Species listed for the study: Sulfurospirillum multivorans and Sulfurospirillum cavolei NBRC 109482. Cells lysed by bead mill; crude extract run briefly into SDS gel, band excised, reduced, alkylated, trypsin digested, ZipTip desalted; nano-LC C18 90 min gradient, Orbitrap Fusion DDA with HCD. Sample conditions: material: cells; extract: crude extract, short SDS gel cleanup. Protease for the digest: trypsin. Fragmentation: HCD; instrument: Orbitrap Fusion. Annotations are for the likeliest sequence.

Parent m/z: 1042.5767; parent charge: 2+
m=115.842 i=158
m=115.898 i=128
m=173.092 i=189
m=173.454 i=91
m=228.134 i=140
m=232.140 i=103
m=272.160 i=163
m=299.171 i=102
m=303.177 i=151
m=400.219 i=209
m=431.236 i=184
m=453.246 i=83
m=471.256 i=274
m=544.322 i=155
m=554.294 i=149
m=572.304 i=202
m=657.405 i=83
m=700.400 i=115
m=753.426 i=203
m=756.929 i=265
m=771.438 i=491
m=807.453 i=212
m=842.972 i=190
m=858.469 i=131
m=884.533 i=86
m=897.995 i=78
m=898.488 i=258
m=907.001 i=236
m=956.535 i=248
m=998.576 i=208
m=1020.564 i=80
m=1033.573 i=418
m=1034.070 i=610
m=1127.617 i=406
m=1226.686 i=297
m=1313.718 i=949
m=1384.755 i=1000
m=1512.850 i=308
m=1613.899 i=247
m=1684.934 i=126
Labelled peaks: 173.092: b(2); 228.134: internal VQ; 232.140: y(2); 272.160: b(3); 299.171: internal AVQ; 303.177: y(3); 400.219: b(4); 431.236: y(4); 453.246: b(5)-H2O; 471.256: b(5); 544.322: y(5); 554.294: b(6)-H2O; 572.304: b(6); 657.405: y(6); 700.400: b(7); 753.426: b(8)-H2O; 756.929: y(14)(2+); 771.438: b(8); 807.453: y(15)(2+); 842.972: y(16)(2+); 858.469: b(9); 884.533: y(8); 897.995: y(17)-H2O(2+); 898.488: y(17)-NH3(2+); 907.001: y(17)(2+); 956.535: y(18)(2+); 998.576: y(9); 1033.573: parent-H2O(2+); 1034.070: parent-NH3(2+); 1127.617: y(10); 1226.686: y(11); 1313.718: b(13); 1384.755: y(13); 1512.850: y(14); 1613.899: y(15); 1684.934: y(16)
Proposed peptide: TAVQATKASVENLNLLQAGR
Estimated confidence: 0.99
Close rivals: n/a
PTMs: none
Chemical formula: C88H154N28O30
Theoretical neutral mass: 2083.1386 Da
Matched intensity: 95%
Backbone bonds with an ion: 17 of 19
Precursor neutral mass: 2083.139 Da
Order not shown by the fragments: T1-A2, G19-R20